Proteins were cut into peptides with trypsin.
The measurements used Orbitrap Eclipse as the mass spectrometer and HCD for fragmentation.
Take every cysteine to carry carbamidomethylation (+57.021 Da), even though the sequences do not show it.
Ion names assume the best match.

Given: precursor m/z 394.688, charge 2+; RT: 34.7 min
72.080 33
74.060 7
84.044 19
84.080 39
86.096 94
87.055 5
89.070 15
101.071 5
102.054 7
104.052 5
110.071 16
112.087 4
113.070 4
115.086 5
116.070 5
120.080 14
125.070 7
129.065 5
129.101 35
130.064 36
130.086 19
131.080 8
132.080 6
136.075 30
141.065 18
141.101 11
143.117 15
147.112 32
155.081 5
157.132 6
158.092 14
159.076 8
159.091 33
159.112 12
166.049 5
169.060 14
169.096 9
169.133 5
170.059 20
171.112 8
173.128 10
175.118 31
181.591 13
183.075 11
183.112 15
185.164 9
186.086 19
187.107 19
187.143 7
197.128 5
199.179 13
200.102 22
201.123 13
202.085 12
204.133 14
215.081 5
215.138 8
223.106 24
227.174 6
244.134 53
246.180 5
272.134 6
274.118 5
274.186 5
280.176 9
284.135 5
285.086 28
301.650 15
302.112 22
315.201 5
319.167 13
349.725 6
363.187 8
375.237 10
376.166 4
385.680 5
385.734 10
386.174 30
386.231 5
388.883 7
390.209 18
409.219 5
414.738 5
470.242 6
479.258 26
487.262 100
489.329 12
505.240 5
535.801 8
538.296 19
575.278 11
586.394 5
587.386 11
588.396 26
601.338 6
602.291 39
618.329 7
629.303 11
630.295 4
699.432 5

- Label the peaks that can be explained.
  immonium R-17 (112.09), y1-17 (158.09), immonium W (159.09), y1 (175.12), y5^2+ (244.13), a2 (274.12), y6^2+ (301.65), b2 (302.11), y3 (319.17), precursor-18^2+ (385.68), precursor-17^2+ (386.17), y4 (390.21), y5-17 (470.24), y5 (487.26), y6 (602.29)

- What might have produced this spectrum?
  WDPASGR
How sure: high

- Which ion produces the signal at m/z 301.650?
  m/z 301.650 = y6^2+; the last 6 residues (DPASGR), charge 2+.